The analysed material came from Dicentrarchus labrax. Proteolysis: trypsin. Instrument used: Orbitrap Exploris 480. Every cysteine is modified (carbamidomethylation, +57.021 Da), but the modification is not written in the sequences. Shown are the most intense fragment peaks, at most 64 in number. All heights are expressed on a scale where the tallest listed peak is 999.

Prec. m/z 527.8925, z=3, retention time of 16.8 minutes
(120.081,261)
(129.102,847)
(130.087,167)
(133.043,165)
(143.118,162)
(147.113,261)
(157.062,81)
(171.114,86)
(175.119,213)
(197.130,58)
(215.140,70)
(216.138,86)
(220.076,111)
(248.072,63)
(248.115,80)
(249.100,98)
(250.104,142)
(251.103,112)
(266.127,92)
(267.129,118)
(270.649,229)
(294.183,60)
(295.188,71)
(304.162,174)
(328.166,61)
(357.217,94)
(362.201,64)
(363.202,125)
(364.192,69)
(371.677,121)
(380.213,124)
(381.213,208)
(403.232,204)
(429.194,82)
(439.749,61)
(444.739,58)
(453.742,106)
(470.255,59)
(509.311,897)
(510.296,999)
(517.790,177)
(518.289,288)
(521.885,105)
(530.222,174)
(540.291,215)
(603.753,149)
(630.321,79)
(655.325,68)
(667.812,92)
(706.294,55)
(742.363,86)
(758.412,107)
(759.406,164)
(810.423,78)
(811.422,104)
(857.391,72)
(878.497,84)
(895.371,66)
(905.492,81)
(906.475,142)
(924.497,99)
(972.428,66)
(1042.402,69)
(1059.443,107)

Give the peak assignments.
y1 175.119 | y2 304.162 | y3 403.232 | y4 540.291 | y4++ 270.649 | y5 655.325 | y5++ 328.166 | y6 742.363 | y6++ 371.677 | y7 857.391 | y7++ 429.194 | y9 1059.443 | y9++ 530.222 | y10++ 603.753 | y11++ 667.812 | b2 248.072 | y9-NH3 1042.402 | a1 133.043 | a2 220.076 | precursor-H2O+++ 521.885 | internal SKF 363.202 | immonium F 120.081

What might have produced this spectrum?
CSKFSDDSDHVER
Estimated probability: 0.99

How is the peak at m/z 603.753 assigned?
The peak at m/z 603.753 is y10++: the last 10 residues (FSDDSDHVER), charge 2+.

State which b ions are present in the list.
b2.